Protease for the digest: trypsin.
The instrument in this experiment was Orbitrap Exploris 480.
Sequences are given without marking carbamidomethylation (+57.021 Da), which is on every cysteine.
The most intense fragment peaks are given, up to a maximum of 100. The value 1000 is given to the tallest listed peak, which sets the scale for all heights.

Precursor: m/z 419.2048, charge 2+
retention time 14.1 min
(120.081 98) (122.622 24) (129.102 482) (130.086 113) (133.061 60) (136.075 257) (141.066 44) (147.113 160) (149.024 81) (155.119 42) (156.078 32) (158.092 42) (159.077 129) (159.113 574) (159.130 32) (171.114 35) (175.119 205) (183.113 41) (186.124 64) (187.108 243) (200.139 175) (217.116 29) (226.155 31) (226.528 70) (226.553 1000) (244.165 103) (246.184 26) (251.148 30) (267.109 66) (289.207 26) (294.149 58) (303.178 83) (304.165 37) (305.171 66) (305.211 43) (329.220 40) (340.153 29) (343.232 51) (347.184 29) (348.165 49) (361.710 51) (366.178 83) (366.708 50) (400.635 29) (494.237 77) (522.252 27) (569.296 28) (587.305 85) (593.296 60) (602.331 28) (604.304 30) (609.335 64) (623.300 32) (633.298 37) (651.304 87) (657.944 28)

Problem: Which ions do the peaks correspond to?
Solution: 129.102 [y1-H2O], 130.086 [y1-NH3], 147.113 [y1], 159.113 [a2], 187.108 [b2], 294.149 [y2], 329.220 [y3-CH4SO], 587.305 [y5-CH4SO], 633.298 [y5-H2O], 651.304 [y5]

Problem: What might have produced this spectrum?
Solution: SVEEVM[Oxidation]K (0.95)

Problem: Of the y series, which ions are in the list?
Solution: y1, y2 and y5.

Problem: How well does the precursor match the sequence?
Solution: Computed m/z 419.2048, giving +0.1 ppm error.

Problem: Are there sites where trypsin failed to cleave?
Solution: The peptide contains none.